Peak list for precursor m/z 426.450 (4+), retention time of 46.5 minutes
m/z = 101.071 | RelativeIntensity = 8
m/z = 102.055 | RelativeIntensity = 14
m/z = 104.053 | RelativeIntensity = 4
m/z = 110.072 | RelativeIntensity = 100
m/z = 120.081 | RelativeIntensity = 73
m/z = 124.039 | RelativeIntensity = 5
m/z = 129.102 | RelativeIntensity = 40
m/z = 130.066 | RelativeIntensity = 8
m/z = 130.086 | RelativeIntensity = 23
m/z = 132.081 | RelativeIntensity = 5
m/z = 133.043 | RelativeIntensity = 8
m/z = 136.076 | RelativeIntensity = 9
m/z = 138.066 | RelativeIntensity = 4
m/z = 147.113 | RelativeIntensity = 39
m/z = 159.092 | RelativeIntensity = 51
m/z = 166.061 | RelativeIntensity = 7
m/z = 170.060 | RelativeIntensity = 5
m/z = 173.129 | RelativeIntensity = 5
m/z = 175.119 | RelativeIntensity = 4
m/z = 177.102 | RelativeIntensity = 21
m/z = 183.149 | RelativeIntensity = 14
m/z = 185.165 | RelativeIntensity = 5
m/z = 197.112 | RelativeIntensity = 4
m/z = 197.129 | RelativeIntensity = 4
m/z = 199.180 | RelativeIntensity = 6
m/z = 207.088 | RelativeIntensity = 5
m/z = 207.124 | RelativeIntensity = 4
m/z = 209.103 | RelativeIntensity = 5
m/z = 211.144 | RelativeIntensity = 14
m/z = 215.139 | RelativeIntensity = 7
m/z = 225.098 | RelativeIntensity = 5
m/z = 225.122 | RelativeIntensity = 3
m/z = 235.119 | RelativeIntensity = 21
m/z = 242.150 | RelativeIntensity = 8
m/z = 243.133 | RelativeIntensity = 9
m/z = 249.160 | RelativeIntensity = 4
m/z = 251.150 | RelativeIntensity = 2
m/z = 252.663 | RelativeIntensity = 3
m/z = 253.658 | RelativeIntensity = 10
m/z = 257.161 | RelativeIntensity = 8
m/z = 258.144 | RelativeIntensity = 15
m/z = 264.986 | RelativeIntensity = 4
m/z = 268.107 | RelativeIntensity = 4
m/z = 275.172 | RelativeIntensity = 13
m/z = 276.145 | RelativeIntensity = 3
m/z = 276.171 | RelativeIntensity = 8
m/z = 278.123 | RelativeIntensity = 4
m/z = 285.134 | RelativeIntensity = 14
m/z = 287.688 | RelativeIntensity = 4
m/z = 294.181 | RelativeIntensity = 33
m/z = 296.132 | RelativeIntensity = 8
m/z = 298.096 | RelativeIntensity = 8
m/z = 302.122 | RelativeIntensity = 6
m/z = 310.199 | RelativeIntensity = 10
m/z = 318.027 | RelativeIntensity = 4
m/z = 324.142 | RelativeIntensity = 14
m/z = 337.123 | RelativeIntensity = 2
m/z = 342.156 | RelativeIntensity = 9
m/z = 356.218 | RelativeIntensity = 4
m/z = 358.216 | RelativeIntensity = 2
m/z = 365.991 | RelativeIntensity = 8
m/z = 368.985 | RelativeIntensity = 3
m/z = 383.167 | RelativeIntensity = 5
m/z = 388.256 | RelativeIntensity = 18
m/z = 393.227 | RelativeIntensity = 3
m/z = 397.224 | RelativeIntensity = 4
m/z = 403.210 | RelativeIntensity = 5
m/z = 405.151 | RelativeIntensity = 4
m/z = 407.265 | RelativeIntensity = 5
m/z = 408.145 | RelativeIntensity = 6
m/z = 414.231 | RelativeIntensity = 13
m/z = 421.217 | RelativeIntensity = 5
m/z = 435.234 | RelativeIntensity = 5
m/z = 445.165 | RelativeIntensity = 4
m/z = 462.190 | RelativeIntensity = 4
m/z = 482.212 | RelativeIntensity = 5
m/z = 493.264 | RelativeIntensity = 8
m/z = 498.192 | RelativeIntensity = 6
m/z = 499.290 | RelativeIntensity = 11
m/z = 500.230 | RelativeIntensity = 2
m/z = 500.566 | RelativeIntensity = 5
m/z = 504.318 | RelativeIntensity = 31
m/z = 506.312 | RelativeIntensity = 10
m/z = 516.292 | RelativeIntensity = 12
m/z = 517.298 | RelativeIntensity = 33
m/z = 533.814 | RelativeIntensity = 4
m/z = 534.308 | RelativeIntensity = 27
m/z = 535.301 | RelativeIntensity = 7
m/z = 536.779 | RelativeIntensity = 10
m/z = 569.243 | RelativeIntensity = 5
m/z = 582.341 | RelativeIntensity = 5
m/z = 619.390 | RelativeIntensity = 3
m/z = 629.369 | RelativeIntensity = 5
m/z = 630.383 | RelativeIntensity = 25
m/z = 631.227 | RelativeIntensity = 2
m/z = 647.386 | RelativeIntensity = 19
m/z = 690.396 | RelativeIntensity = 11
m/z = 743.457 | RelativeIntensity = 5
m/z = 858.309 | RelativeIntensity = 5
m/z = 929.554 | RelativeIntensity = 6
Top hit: GFHC(+57.02)ESSAHWPIFK
Assignment confidence: almost certain, 99%
Mods: carbamidomethylation on C4; Explained intensity: 56%; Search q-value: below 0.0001; Taxon: Homo sapiens; Neutral mass: 1701.771 Da; Order not fixed by the main ion series: G1-F2, C4-E5, S7-A8
Peak labels: 102.055 (immonium E), 110.072 (immonium H), 120.081 (immonium F), 129.102 (y1-H2O), 130.086 (y1-NH3), 133.043 (immonium C(cam)), 147.113 (y1), 159.092 (immonium W), 177.102 (a2), 183.149 (internal PI-CO), 209.103 (internal AH), 211.144 (internal PI), 252.663 (y4++), 276.171 (y2-H2O), 278.123 (internal SAH-H2O), 285.134 (internal FH), 294.181 (y2), 296.132 (internal SAH), 298.096 (internal HC(+57.02)), 324.142 (b3-H2O), 342.156 (b3), 383.167 (internal SSAH), 397.224 (internal WPI), 407.265 (y3), 414.231 (y6++), 445.165 (internal FHC(+57.02)), 482.212 (internal SAHW), 493.264 (y8++), 498.192 (b9-H2O++), 500.230 (y12+++), 504.318 (y4), 536.779 (y9++), 631.227 (b5), 690.396 (y5), 858.309 (b8-H2O)

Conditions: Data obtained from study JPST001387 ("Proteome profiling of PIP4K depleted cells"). Organism: Homo sapiens. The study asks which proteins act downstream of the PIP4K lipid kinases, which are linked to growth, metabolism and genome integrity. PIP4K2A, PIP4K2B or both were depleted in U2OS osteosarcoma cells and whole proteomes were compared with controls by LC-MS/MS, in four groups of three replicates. Sample conditions: strain: U2OS; material: cells. Enzyme: trypsin. What were the spectra measured on? Q Exactive.